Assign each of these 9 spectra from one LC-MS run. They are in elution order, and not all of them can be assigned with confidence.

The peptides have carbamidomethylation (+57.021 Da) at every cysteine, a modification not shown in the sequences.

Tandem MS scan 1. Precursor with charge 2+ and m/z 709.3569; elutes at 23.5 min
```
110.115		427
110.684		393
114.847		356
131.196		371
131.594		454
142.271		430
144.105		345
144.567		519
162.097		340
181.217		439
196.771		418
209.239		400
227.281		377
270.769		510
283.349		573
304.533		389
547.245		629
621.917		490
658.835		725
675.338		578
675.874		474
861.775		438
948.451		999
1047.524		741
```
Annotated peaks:
547.245  y4
675.338  y5
948.451  y7
1047.524  y8
658.835  y11++
Candidates, best first:
- TPTAVCLKENER | probable, 90%
Error: -2.7 ppm | Source protein: Hypoxia up-regulated protein 1 (hyou1, A0A8C4DSY5) | Protein positions: 61-72 | Taxon: Dicentrarchus labrax | Neutral mass: 1416.699 Da

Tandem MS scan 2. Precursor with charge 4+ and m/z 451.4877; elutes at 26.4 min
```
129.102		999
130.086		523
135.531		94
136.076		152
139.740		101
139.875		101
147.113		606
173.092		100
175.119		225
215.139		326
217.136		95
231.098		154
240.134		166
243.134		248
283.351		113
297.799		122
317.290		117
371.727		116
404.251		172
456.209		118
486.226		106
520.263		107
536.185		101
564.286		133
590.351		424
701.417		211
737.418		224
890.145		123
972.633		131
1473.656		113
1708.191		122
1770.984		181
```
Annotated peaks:
147.113  y1
404.251  y4
590.351  y6
737.418  y7
243.134  b2
129.102  y1-H2O
130.086  y1-NH3
215.139  a2
Candidates, best first:
- IEEEKGKDHFSVSGLK | probable, 90%
Error: +0.4 ppm | Source protein: UV excision repair protein RAD23 (rad23b, A0A8C4HTP7) | Protein positions: 30-45 | Taxon: Dicentrarchus labrax | Neutral mass: 1801.922 Da

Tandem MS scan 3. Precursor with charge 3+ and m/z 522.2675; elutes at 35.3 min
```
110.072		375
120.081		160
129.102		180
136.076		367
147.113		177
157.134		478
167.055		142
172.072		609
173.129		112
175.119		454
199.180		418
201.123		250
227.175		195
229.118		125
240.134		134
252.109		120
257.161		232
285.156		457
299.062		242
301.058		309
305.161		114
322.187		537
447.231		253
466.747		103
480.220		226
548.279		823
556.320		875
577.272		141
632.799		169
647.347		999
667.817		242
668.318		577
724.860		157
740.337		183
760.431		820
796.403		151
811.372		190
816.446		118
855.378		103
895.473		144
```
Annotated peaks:
147.113  y1
796.403  y8
895.473  y9
129.102  y1-H2O
157.134  a2
110.072  imm. H
120.081  imm. F
Candidates, best first:
- AISNHFVSSTSSSLK | uncertain, 60%
- anything else | uncertain, 40%
Neutral mass: 1563.781 Da

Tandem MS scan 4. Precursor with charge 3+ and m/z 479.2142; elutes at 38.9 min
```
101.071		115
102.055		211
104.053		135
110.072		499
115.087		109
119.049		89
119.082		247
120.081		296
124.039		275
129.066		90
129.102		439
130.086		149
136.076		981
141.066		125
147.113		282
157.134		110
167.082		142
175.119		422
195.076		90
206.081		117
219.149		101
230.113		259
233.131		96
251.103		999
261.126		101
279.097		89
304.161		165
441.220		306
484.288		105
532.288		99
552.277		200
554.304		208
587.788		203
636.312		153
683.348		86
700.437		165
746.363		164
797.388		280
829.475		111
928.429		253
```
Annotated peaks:
175.119  y1
304.161  y2
552.277  y4
141.066  b2-CH4SO
102.055  imm. E
104.053  imm. M
110.072  imm. H
120.081  imm. F
Candidates, best first:
- GM(ox)AENDHLTFER | probable, 90%
Error: +0.7 ppm | Source protein: Methyltransferase type 11 domain-containing protein (A0A8P4K567) | Protein positions: 143-154 | Taxon: Dicentrarchus labrax | Neutral mass: 1434.621 Da

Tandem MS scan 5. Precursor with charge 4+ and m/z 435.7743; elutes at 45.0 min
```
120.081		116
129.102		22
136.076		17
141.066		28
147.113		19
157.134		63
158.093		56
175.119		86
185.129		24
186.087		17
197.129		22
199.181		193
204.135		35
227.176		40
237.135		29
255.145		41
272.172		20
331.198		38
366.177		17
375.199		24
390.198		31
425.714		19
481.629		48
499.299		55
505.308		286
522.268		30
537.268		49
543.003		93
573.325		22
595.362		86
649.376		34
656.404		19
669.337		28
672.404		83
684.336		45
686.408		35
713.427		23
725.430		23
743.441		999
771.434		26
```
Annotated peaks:
175.119  y1
499.299  y4
595.362  y11++
481.629  y13+++
505.308  y14+++
543.003  y15+++
227.176  b2
158.093  y1-NH3
713.427  y13-NH3++
199.181  a2
Candidates, best first:
- LIAPRPVAGPLRPQVR | probable, 90%
Error: -0.1 ppm | Neutral mass: 1739.068 Da

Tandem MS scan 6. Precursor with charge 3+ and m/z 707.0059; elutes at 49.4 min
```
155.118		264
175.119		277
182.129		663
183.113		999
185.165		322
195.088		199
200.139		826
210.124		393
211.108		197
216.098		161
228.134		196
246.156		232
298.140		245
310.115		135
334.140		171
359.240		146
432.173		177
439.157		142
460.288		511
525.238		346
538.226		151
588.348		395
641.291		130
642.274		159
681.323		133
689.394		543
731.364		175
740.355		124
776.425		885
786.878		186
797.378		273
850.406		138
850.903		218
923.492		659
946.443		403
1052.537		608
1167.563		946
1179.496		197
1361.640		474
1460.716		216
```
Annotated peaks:
175.119  y1
246.156  y2
359.240  y3
460.288  y4
588.348  y5
689.394  y6
776.425  y7
923.492  y8
1052.537  y9
1167.563  y10
1361.640  y12
681.323  y12++
1460.716  y13
946.443  y17++
228.134  b2
850.406  y15-H2O++
850.903  y15-NH3++
210.124  b2-H2O
211.108  b2-NH3
298.140  b3-NH3
641.291  b6-H2O
642.274  b6-NH3
740.355  b7-H2O
797.378  b8-H2O
525.238  b10-H2O++
1179.496  b11-NH3
200.139  a2
195.088  int(GH)
216.098  int(SQ)
310.115  int(GHD)
432.173  int(SSQE)
439.157  int(GHDE)
Candidates, best first:
- QVSSQEVGHDEFSTQTLAR | secure, 99%
Error: -0.9 ppm | Source protein: Spectrin beta chain (sptbn2, A0A8C4DBY1) | Protein positions: 804-822 | Taxon: Dicentrarchus labrax | Neutral mass: 2117.996 Da

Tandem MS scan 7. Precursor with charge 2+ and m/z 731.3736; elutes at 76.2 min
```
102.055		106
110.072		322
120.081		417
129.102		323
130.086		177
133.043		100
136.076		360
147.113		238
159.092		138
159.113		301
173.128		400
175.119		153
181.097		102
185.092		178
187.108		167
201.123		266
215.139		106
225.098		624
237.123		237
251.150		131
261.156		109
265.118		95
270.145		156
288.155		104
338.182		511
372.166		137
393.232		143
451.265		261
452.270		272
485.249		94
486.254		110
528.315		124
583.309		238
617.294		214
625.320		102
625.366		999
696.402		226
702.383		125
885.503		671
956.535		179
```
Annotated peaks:
147.113  y1
261.156  y2
528.315  y5
625.366  y6
696.402  y7
187.108  b2
288.155  b3
129.102  y1-H2O
130.086  y1-NH3
270.145  b3-H2O
159.113  a2
102.055  imm. E
136.076  imm. Y
159.092  imm. W
Candidates, best first:
- SVTYEWAPPVANK | secure, 99%
Error: +1.8 ppm | Source protein: Testin (tes, A0A8C4HV28) | Protein positions: 212-224 | Taxon: Dicentrarchus labrax | Neutral mass: 1460.733 Da

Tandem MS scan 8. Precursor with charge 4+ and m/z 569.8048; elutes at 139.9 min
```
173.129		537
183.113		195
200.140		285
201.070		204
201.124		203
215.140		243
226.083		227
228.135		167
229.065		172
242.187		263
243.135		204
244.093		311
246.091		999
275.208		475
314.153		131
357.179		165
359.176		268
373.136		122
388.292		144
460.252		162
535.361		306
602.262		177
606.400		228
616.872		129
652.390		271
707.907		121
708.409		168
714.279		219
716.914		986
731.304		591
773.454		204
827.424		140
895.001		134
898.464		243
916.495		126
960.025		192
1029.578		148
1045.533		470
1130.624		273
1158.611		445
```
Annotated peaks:
275.208  y2
388.292  y3
535.361  y4
606.400  y5
616.872  y10++
652.390  y11++
716.914  y12++
773.454  y13++
895.001  y15++
246.091  b2
359.176  b3
602.262  b5
731.304  b6
707.907  y12-H2O++
229.065  b2-NH3
714.279  b6-NH3
200.140  int(NI-CO)
215.140  int(IE-CO)
226.083  int(EN-H2O)
228.135  int(NI)
242.187  int(LK)
243.135  int(IE)
244.093  int(EN)
357.179  int(NIE)
373.136  int(ENE)
708.409  y12-H2O++ iso1
Candidates, best first:
- MNIENEIEAVREELAFLKK | secure, 99%
Error: +0.8 ppm | Neutral mass: 2275.190 Da

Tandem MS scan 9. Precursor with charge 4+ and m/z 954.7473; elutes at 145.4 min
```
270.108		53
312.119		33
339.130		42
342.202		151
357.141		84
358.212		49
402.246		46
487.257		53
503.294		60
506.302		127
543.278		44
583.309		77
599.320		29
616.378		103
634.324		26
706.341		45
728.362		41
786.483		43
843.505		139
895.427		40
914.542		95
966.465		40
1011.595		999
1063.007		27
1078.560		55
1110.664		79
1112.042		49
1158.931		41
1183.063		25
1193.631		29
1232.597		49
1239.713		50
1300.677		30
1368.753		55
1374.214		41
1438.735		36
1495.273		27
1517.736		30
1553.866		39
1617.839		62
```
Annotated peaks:
402.246  y4
503.294  y5
616.378  y6
786.483  y8
843.505  y9
914.542  y10
1011.595  y11
506.302  y11++
1110.664  y12
1239.713  y13
1368.753  y14
1553.866  y16
1300.677  y25++
1374.214  y26++
1438.735  y27++
1495.273  y28++
1078.560  y30+++
1158.931  y33+++
342.202  b3
583.309  b6
270.108  int(DPG)
357.141  int(DPGS)
358.212  int(PFL)
487.257  int(PFLE)
599.320  int(PGSPFL)
634.324  int(PFLEF)
Candidates, best first:
- LLDPGSPFLEFSQFAAHELYGKEEVPAGGILTGIGR | probable, 90%
Error: +0.8 ppm | Source protein: Methylcrotonoyl-CoA carboxylase beta chain, mitochondrial (mccc2, A0A8C4H512) | Protein positions: 91-126 | Taxon: Dicentrarchus labrax | Neutral mass: 3814.960 Da

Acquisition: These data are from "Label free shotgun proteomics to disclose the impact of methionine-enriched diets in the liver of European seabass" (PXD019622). Source organism: Dicentrarchus labrax. Experimental condition: material: liver; time: 85 days of feeding. Digestion was done with trypsin. Data acquired on Q Exactive.